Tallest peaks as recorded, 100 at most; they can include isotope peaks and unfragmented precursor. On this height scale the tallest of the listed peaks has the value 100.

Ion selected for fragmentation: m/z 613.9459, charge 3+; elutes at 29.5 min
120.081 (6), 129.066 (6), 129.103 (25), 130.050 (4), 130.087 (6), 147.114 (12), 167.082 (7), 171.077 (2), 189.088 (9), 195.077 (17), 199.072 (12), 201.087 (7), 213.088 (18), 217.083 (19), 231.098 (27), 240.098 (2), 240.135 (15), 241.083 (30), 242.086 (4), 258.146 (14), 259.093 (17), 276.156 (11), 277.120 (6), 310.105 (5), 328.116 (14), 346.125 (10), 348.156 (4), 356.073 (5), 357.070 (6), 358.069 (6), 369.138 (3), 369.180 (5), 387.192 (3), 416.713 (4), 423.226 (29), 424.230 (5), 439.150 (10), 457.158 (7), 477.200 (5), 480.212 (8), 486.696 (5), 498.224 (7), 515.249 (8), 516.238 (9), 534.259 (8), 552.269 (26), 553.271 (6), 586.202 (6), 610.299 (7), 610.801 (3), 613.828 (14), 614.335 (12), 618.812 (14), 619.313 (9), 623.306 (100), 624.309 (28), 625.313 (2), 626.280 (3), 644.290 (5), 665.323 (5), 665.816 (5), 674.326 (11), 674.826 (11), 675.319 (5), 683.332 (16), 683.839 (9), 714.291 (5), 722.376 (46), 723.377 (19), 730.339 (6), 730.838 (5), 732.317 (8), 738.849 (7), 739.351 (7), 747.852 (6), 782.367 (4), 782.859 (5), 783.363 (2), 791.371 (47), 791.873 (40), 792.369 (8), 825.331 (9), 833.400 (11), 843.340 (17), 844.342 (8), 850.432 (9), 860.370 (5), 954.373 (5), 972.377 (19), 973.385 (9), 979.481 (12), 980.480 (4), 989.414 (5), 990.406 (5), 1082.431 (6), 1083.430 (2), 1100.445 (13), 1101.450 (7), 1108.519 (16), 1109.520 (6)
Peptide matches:
- EESEEKEEQVAEFQ(deam)K (prob. 0.99)
Modified residues: deamidation on Q14
Calculated mass: 1838.8058 Da
Backbone bonds with an ion: 13 of 14
Protein's organism: Homo sapiens
Neutral mass: 1838.816 Da
Order taken from the database: none
Fragment ions: 147.114 y1 | 276.156 y2 | 423.226 y3 | 552.269 y4 | 623.306 y5 | 722.376 y6 | 850.432 y7 | 979.481 y8 | 1108.519 y9 | 618.812 y10^2 | 683.332 y11^2 | 747.852 y12^2 | 791.371 y13^2 | 259.093 b2 | 346.125 b3 | 129.103 y1-H2O | 130.087 y1-NH3 | 258.146 y2-H2O | 534.259 y4-H2O | 833.400 y7-NH3 | 416.713 y7-H2O^2 | 610.299 y10-NH3^2 | 674.326 y11-H2O^2 | 674.826 y11-NH3^2 | 738.849 y12-H2O^2 | 782.367 y13-H2O^2 | 241.083 b2-H2O | 328.116 b3-H2O | 457.158 b4-H2O | 586.202 b5-H2O | 714.291 b6-H2O | 843.340 b7-H2O | 972.377 b8-H2O | 486.696 b8-H2O^2 | 1100.445 b9-H2O | 231.098 a2 | 189.088 int(ES-CO) | 199.072 int(ES-H2O) | 201.087 int(AE) | 217.083 int(ES) | 277.120 int(EF) | 348.156 int(AEF) | 369.180 int(EEK-H2O) | 387.192 int(EEK) | 477.200 int(AEFQ(deam)) | 515.249 int(KEEQ) | 120.081 F immonium | 242.086 b2-H2O+i | 424.230 y3+i | 553.271 y4+i | 610.801 y10-NH3^2+i | 619.313 y10^2+i | 624.309 y5+i | 625.313 y5+2i | 683.839 y11^2+i | 723.377 y6+i | 739.351 y12-H2O^2+i | 791.873 y13^2+i | 792.369 y13^2+2i | 844.342 b7-H2O+i | 973.385 b8-H2O+i | 980.480 y8+i | 1101.450 b9-H2O+i | 1109.520 y9+i

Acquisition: Taxon: Homo sapiens. Enzymatic digestion was performed using trypsin. For these spectra the fragmentation method was HCD.